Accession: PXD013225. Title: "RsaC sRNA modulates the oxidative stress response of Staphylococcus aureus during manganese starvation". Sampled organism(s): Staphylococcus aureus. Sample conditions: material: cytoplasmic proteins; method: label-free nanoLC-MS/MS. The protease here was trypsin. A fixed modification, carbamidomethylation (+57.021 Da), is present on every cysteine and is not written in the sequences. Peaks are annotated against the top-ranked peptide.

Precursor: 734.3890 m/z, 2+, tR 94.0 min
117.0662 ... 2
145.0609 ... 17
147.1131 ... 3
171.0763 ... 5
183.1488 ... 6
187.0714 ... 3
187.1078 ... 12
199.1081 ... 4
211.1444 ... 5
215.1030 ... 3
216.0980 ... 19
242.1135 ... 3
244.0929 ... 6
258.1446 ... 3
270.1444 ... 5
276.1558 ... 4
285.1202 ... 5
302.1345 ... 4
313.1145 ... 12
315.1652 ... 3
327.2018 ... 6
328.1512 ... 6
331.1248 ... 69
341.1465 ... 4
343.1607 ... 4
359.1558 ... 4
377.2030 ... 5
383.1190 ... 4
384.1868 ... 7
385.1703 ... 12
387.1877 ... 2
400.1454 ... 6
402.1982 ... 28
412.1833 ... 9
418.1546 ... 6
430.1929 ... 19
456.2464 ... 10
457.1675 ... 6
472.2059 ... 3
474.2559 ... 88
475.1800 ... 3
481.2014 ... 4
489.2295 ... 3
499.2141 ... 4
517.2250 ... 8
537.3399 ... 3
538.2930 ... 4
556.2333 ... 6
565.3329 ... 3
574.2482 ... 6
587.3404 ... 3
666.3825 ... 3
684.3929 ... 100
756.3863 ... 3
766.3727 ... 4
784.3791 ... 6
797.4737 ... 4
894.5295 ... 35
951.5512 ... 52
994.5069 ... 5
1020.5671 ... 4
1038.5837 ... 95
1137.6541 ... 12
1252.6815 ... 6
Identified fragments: y1 (147.1131), y2 (276.1558), y3 (377.2030), y4 (474.2559), y5 (587.3404), y6 (684.3929), y7 (797.4737), y8 (894.5295), y9 (951.5512), y10 (1038.5837), y11 (1137.6541), y12 (1252.6815), b2 (145.0609), b3 (216.0980), b4 (331.1248), b5 (430.1929), b6 (517.2250), b7 (574.2482), b9 (784.3791), y2-H2O (258.1446), y4-H2O (456.2464), y6-H2O (666.3825), y10-H2O (1020.5671), b4-H2O (313.1145), b5-H2O (412.1833), b6-H2O (499.2141), b7-H2O (556.2333), b9-H2O (766.3727), a2 (117.0662), a5 (402.1982), a6 (489.2295), a9 (756.3863), int(PI-CO) (183.1488), int(AD) (187.0714), int(VS) (187.1078), int(PT) (199.1081), int(PI) (211.1444), int(DV) (215.1030), int(SGP) (242.1135), int(GAD) (244.0929), int(DVS) (302.1345), int(PTE) (328.1512), int(GADV) (343.1607), int(DVSG) (359.1558)
Best candidate: SGADVSGPIPLPTEK
Confidence: secure, 99%
Also possible: none found
PTMs: none
Formula: C64H106N16O23
Calculated mass: 1466.7617 Da
Matched intensity: 88%
Bond coverage: 13 of 14
Protein: Small ribosomal subunit protein uS10 (rpsJ, Q931G5)
Observed mass: 1466.763 Da